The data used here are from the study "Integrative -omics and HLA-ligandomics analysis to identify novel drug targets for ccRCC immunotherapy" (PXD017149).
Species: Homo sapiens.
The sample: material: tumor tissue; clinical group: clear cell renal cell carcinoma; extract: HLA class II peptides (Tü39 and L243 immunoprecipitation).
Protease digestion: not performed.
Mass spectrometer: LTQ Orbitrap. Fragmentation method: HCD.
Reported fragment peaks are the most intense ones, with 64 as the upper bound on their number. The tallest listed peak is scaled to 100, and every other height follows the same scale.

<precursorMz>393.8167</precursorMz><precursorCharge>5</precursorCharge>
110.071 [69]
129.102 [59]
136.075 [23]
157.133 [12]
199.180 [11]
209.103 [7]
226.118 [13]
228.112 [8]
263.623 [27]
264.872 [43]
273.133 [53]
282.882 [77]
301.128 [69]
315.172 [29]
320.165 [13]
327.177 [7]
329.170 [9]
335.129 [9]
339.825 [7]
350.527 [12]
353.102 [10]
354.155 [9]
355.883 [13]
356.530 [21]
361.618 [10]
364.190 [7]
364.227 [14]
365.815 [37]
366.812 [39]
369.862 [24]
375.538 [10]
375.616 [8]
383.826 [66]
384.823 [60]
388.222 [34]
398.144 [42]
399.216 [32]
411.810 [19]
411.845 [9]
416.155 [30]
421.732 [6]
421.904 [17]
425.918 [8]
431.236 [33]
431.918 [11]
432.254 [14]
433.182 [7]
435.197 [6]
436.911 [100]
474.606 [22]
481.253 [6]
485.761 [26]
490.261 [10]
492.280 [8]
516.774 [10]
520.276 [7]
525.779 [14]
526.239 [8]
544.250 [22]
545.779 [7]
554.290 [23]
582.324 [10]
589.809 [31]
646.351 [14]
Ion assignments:
375.538	y9 3+
399.216	y10 3+
436.911	y11 3+
474.606	y12 3+
301.128	b2
416.155	b3
544.250	b4
329.170	b5 2+
485.761	y8-NH3 2+
554.290	y9-NH3 2+
589.809	y10-NH3 2+
646.351	y11-NH3 2+
398.144	b3-H2O
526.239	b4-H2O
263.623	b4-H2O 2+
320.165	b5-H2O 2+
273.133	a2
209.103	AH internal
520.276	YDKI internal
110.071	Imm-H
136.075	Imm-Y
Candidates, best first: {"HYDKILAHSRIRGRDQ": 0.90}
Formula: C84H137N31O24 | Precursor error: +0.9 ppm | Bond coverage: 6 of 15 | Taxon: Homo sapiens